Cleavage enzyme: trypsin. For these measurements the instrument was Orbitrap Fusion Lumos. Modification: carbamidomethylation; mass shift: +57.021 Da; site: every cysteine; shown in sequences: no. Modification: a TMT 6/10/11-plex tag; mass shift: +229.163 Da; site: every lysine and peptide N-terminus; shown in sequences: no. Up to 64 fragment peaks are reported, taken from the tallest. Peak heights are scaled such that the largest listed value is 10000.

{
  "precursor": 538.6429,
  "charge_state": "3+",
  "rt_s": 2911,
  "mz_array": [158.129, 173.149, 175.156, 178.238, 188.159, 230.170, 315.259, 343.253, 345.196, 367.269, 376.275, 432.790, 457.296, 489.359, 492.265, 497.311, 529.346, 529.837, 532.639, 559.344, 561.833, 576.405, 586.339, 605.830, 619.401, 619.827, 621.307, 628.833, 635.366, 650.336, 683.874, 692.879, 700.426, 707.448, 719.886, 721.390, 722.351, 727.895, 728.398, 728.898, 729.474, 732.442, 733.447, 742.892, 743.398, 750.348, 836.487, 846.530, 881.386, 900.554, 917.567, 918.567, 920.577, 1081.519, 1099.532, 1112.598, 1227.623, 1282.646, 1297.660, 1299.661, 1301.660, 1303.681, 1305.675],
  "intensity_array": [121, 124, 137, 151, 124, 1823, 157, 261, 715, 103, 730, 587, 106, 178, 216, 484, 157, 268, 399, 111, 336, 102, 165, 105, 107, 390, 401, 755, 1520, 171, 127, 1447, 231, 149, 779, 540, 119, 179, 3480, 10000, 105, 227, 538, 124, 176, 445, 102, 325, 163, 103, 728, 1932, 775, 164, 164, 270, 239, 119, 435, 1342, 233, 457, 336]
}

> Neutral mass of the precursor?
By the relation M = (m/z − 1.00728) × 3, M is 1612.907 Da.

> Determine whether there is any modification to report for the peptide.
No, none to report.

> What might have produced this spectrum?
DFEEMKK (almost certain)

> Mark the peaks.
230.170 [tag ion] | 635.366 [y6^2] | 376.275 [y1] | 345.196 [b1] | 432.790 [y3^2] | 497.311 [y4^2] | 750.348 [b4] | 621.307 [b3] | 532.639 [precursor-H2O^3] | 619.827 [b6^2] | 561.833 [y5^2] | 492.265 [b2] | 881.386 [b5] | 722.351 [a4] | 367.269 [y2^2]

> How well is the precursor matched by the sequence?
Calculated m/z: 538.6440; error: -2.1 ppm.

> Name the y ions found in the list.
y1, y2, y3, y4, y5 and y6.

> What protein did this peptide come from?
Cytochrome c oxidase subunit 6C (A0ABI7Y279), residues 70 to 76.